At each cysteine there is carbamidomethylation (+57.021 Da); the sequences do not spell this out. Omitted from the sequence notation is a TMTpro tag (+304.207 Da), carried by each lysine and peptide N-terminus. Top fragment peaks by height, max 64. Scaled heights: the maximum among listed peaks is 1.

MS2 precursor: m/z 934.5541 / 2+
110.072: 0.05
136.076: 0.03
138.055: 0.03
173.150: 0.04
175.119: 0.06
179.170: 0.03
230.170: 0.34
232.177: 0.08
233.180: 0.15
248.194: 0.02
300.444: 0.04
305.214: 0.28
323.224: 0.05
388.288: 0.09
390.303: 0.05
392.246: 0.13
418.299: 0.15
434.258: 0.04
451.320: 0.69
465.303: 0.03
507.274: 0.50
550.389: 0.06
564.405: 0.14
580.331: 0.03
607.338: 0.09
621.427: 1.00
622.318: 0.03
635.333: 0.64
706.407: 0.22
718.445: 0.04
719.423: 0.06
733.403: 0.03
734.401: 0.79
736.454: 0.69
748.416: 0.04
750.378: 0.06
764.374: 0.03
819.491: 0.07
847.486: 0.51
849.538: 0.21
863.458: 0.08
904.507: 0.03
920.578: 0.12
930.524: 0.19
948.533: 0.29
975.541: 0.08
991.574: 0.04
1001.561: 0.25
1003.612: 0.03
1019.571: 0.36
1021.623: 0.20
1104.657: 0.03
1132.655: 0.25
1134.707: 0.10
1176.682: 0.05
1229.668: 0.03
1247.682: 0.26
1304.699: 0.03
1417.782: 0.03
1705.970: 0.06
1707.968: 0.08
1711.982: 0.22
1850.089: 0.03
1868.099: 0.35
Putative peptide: SDQVITAIN[Deamidated]GIK
P(correct): 0.99
PTMs: deamidation on N9
Elemental formula: C70[13C]14H144N16[15N]4O26
Backbone bonds with an ion: 11 of 11
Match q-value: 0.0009
Protein match: Polyribonucleotide nucleotidyltransferase 1, mitochondrial (PNPT1, Q8TCS8)
Protein positions: 408-419
Organism: Homo sapiens
Annotation:
110.072: 0.05 (none)
136.076: 0.03 (none)
138.055: 0.03 (none)
173.150: 0.04 (none)
175.119: 0.06 (none)
179.170: 0.03 (none)
230.170: 0.34 (none)
232.177: 0.08 (none)
233.180: 0.15 (none)
248.194: 0.02 (none)
300.444: 0.04 (none)
305.214: 0.28 (cleaved tag)
323.224: 0.05 (none)
388.288: 0.09 (none)
390.303: 0.05 (none)
392.246: 0.13 (b1)
418.299: 0.15 (none)
434.258: 0.04 (none)
451.320: 0.69 (y1)
465.303: 0.03 (none)
507.274: 0.50 (b2)
550.389: 0.06 (none)
564.405: 0.14 (y2)
580.331: 0.03 (none)
607.338: 0.09 (a3)
621.427: 1.00 (y3)
622.318: 0.03 (none)
635.333: 0.64 (b3)
706.407: 0.22 (a4)
718.445: 0.04 (y4-H2O)
719.423: 0.06 (y4-NH3)
733.403: 0.03 (none)
734.401: 0.79 (b4)
736.454: 0.69 (y4)
748.416: 0.04 (none)
750.378: 0.06 (none)
764.374: 0.03 (none)
819.491: 0.07 (a5)
847.486: 0.51 (b5)
849.538: 0.21 (y5)
863.458: 0.08 (none)
904.507: 0.03 (none)
920.578: 0.12 (y6)
930.524: 0.19 (b6-H2O)
948.533: 0.29 (b6)
975.541: 0.08 (none)
991.574: 0.04 (a7)
1001.561: 0.25 (b7-H2O)
1003.612: 0.03 (y7-H2O)
1019.571: 0.36 (b7)
1021.623: 0.20 (y7)
1104.657: 0.03 (a8)
1132.655: 0.25 (b8)
1134.707: 0.10 (y8)
1176.682: 0.05 (none)
1229.668: 0.03 (b9-H2O)
1247.682: 0.26 (b9)
1304.699: 0.03 (b10)
1417.782: 0.03 (b11)
1705.970: 0.06 (none)
1707.968: 0.08 (none)
1711.982: 0.22 (none)
1850.089: 0.03 (none)
1868.099: 0.35 (precursor)

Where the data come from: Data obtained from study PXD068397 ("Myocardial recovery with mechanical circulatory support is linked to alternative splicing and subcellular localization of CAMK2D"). Sample: Homo sapiens. The peptides result from digestion with trypsin. Instrument | Q Exactive HF-X. Multiply charged fragments may be listed at their singly charged m/z, since the data were charge-deconvoluted.